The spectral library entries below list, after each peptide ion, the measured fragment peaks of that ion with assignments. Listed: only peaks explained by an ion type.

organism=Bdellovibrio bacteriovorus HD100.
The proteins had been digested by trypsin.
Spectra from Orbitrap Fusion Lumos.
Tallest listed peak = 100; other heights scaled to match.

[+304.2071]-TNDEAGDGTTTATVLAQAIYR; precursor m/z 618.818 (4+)
<pre>
305.215 | 25 whole tag
406.263 | 20 b1
520.305 | 36 b2
522.301 | 18 y4
635.331 | 100 b3
650.362 | 37 y5
721.400 | 87 y6
764.373 | 76 b4
834.482 | 63 y7
1034.596 | 33 y9
1105.642 | 17 y10
</pre>
Conf.: confident

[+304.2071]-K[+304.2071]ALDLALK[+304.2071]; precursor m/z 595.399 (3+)
<pre>
305.215 | 28 whole tag
404.780 | 30 b2^2
451.320 | 100 y1
461.325 | 25 b3^2
518.837 | 94 b4^2
564.405 | 52 y2
575.380 | 37 b5^2
610.898 | 60 b6^2
635.441 | 30 y3
748.525 | 42 y4
863.562 | 23 y5
1036.669 | 25 b4
</pre>
Conf.: confident